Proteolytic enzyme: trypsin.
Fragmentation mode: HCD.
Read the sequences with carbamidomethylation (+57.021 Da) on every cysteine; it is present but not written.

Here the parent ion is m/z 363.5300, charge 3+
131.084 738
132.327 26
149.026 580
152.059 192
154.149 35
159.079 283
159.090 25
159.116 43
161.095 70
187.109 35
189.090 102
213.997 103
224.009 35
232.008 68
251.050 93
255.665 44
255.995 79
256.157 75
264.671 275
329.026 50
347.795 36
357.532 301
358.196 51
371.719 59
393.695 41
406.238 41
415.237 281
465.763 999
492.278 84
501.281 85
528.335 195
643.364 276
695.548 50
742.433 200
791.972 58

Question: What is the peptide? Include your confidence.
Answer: SATSVDQRPK
P(correct): 99%

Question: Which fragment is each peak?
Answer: {"131.084": "a2", "159.079": "b2", "159.116": "SV-CO internal", "161.095": "TS-CO internal", "187.109": "SV internal", "189.090": "TS internal", "256.157": "y4-NH3^2", "264.671": "y4^2", "357.532": "p-H2O^3", "371.719": "y6^2", "415.237": "y7^2", "465.763": "y8^2", "492.278": "y9-H2O^2", "501.281": "y9^2", "528.335": "y4", "643.364": "y5", "742.433": "y6"}

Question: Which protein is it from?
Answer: YTH domain-containing family protein 3 (YTHDF3, Q7Z739), residues 2 to 11.